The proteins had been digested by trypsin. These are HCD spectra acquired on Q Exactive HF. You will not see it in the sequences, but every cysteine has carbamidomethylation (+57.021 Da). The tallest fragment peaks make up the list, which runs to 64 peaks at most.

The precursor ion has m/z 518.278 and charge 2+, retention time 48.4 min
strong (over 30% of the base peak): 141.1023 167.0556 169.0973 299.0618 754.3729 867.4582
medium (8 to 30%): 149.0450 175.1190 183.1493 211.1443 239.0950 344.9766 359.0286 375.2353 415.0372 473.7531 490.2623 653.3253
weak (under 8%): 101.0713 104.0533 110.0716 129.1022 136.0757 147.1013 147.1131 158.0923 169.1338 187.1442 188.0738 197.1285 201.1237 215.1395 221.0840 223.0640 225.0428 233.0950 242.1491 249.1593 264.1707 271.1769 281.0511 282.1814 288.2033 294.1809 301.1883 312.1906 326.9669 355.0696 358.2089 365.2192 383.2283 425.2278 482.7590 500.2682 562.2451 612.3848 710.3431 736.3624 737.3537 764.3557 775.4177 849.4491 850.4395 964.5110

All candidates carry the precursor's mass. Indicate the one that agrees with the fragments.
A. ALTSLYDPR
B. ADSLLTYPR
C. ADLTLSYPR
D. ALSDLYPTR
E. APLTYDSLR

E, that is, APLTYDSLR. Matched b and y ion counts: 3 for A, 4 for B, 3 for C, 4 for D and 12 for E.

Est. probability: 99%
Identified fragments: 136.08 = immonium Y, 141.10 = a2, 158.09 = y1-NH3, 169.10 = b2, 175.12 = y1, 183.15 = PL-CO internal, 187.14 = LT-CO internal, 197.13 = LT-H2O internal, 201.12 = SL internal, 211.14 = PL internal, 215.14 = LT internal, 264.17 = b3-H2O, 271.18 = y2-NH3, 282.18 = b3, 288.20 = y2, 294.18 = PLT-H2O internal, 312.19 = PLT internal, 358.21 = y3-NH3, 365.22 = b4-H2O, 375.24 = y3, 383.23 = b4, 425.23 = y7-H2O^2, 473.75 = y8-H2O^2, 482.76 = y8^2, 490.26 = y4, 653.33 = y5, 736.36 = y6-H2O, 737.35 = y6-NH3, 754.37 = y6, 849.45 = y7-H2O, 867.46 = y7, 964.51 = y8